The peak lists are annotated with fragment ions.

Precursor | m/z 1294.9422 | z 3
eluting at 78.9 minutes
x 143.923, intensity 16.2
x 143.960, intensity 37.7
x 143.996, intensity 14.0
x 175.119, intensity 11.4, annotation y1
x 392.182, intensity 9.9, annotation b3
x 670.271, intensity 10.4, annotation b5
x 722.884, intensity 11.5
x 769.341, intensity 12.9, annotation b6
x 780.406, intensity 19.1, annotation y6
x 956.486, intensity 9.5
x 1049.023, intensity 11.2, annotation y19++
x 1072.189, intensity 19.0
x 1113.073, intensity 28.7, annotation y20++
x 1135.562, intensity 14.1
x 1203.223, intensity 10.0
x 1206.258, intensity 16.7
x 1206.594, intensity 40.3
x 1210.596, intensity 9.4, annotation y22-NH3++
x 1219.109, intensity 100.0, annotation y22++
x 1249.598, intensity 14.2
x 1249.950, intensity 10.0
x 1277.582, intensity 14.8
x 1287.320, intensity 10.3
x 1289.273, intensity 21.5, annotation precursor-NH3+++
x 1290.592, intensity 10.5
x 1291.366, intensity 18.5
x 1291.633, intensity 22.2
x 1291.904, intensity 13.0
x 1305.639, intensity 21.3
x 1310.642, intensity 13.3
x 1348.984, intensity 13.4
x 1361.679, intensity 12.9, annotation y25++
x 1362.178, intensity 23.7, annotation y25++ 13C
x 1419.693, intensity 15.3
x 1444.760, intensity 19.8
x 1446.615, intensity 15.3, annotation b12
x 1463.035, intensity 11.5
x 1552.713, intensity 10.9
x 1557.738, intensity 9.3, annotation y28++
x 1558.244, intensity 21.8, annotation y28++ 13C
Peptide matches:
* IYDYDVYNDLGDPDKGENHARPVLGGNDTFPYPR (0.90)
Modified residues: none
Mass error: +3.2 ppm
Explained intensity: 44%
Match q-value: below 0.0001

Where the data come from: Sample conditions: material: tempeh; extract: SDS lysate, S-Trap tryptic peptides. Digest: trypsin. Spectra were acquired by HCD fragmentation; the instrument was Orbitrap Exploris 480.